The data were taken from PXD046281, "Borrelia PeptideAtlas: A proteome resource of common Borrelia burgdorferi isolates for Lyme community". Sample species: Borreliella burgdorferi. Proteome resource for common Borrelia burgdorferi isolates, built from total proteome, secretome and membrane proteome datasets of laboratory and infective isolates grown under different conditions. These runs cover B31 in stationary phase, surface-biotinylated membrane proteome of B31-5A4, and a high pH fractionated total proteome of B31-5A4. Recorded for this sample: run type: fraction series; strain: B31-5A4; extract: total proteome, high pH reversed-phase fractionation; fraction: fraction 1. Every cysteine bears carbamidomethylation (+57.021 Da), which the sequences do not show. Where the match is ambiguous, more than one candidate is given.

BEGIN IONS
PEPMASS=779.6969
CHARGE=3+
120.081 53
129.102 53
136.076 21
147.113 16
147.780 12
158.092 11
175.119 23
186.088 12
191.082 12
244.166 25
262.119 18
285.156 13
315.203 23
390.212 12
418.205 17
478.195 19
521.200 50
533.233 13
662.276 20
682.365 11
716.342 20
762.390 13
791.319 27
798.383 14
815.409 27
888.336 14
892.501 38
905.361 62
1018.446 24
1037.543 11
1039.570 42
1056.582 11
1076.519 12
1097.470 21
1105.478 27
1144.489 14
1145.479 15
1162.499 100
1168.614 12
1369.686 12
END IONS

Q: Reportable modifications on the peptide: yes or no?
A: Yes. The peptide carries the following: oxidation on M5.

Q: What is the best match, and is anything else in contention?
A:
* NAVNM[Oxidation]GIVFNVGSLNEEDNER: 0.99

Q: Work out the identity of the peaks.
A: y10 1162.499, y7 905.361, F immonium 120.081, y6 791.319, y9 1105.478, b8 815.409, y8 1018.446, y1 175.119, b7 716.342, y5 662.276, internal-FN 262.119, y3 418.205, y10-NH3 1145.479, y10-H2O 1144.489, y7-NH3 888.336, b8-NH3 798.383, b3 285.156, y4 533.233, b2 186.088, b10 1076.519, b12-CH4SO 1168.614, a2 158.092

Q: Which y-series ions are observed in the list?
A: y1, y3, y4, y5, y6, y7, y8, y9 and y10.

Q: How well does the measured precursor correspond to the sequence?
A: The calculated m/z is 779.6974, so the error is -0.6 ppm.